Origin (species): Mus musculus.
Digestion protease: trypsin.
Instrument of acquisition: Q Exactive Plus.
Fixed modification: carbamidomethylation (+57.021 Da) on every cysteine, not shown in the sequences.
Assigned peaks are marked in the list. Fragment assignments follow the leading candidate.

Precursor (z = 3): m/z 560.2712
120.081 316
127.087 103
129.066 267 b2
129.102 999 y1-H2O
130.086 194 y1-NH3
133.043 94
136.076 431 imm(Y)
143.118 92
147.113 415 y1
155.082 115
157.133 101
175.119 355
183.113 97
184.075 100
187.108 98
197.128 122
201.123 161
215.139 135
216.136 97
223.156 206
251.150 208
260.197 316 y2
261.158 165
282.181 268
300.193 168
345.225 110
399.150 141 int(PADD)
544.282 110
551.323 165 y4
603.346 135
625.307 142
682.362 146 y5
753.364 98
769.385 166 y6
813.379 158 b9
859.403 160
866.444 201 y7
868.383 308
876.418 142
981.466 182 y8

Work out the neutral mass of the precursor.
1677.792 Da, where the mass equals 3 times (m/z − 1.00728).

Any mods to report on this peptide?
No.

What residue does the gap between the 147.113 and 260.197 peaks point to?
The match is leucine or isoleucine (L/I): gap 113.084, residue mass 113.084.

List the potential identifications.
GAASKPADDPSMYQLK
P(correct): 0.90